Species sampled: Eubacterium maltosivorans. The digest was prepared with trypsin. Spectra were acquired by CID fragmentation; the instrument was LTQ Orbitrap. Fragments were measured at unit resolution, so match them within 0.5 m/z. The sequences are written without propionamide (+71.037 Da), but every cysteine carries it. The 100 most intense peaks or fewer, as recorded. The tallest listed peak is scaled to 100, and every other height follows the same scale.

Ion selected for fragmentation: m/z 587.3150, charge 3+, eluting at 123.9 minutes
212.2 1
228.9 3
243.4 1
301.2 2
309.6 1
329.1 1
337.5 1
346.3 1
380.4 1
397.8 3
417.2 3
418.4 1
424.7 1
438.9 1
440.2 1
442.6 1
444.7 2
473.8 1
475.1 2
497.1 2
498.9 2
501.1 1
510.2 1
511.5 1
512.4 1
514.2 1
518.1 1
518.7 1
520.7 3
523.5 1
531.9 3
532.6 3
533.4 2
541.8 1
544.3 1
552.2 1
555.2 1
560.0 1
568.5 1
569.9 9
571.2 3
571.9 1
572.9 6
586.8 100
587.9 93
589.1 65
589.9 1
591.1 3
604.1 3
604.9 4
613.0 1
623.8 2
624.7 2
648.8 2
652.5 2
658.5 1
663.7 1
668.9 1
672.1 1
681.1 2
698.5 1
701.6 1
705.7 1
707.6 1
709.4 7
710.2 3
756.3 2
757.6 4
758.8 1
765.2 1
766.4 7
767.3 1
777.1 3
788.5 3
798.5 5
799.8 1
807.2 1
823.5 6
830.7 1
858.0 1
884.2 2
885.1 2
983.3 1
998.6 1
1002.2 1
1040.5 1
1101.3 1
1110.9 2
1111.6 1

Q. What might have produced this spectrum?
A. DLLDSLVQVGAMTAQAK, probability 0.99

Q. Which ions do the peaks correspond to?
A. 766.4 = y15^2+, 798.5 = b16-18^2+, 520.7 = b10^2+, 777.1 = y8, 228.9 = b2, 417.2 = y4, 652.5 = y13^2+, 756.3 = b7, 884.2 = b8, 552.2 = y11^2+, 438.9 = y9^2+, 518.1 = y5, 983.3 = b9, 1040.5 = b10, 807.2 = b16^2+, 442.6 = b8^2+, 1111.6 = b11, 418.4 = y4 M+1, 707.6 = b14^2+, 544.3 = b5, 672.1 = b13^2+, 501.1 = y5-17

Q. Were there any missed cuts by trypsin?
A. It has none.